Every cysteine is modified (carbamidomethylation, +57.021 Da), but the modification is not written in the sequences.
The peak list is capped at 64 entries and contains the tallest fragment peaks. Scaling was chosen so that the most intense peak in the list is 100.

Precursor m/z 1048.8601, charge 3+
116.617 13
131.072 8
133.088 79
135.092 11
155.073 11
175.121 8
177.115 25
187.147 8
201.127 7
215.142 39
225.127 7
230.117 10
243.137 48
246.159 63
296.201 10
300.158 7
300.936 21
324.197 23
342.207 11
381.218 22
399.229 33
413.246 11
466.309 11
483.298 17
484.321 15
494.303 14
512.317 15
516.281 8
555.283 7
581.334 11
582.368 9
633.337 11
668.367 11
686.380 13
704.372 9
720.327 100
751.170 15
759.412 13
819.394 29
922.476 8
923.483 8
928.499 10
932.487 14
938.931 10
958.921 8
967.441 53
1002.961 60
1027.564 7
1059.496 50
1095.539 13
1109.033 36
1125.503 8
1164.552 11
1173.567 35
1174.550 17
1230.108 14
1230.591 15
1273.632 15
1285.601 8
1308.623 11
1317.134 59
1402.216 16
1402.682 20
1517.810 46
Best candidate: ELVGISSLEVLAGNCQGANHYIVPMMDAR - 99%
Chemical formula: C134H218N38O43S3
Monoisotopic mass: 3143.5202 Da
Precursor mass error: +12.2 ppm
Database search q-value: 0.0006
Protein: tRNA (Adenosine(37)-N6)-threonylcarbamoyltransferase complex dimerization subunit type 1 TsaB (tsaB, A0AAW9K3N9)
Location: 89-117
Species: Carnobacterium maltaromaticum
What each peak is: 175.121 = y1, 201.127 = internal-IS, 215.142 = a2, 225.127 = b2-H2O, 243.137 = b2, 246.159 = y2, 324.197 = b3-H2O, 342.207 = b3, 381.218 = b4-H2O, 399.229 = b4, 413.246 = internal-EVLA, 484.321 = a5, 494.303 = b5-H2O, 512.317 = b5, 581.334 = b6-H2O, 668.367 = b7-H2O, 686.380 = b7, 720.327 = y6, 819.394 = y7, 928.499 = b9, 932.487 = y8, 938.931 = y16++, 958.921 = y17-NH3++, 967.441 = y17++, 1002.961 = y18++, 1059.496 = y19++, 1095.539 = y9, 1109.033 = y20++, 1164.552 = y21-H2O++, 1173.567 = y21++, 1230.108 = y22++, 1273.632 = y23++, 1308.623 = y24-NH3++, 1317.134 = y24++

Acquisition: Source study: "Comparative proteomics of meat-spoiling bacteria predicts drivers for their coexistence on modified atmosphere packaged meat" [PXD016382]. Conditions of this sample: material: bacterial cells; medium: meat simulation medium; time: exponential growth phase. enzyme=trypsin. The instrument was Q Exactive HF-X, and the fragmentation method was HCD.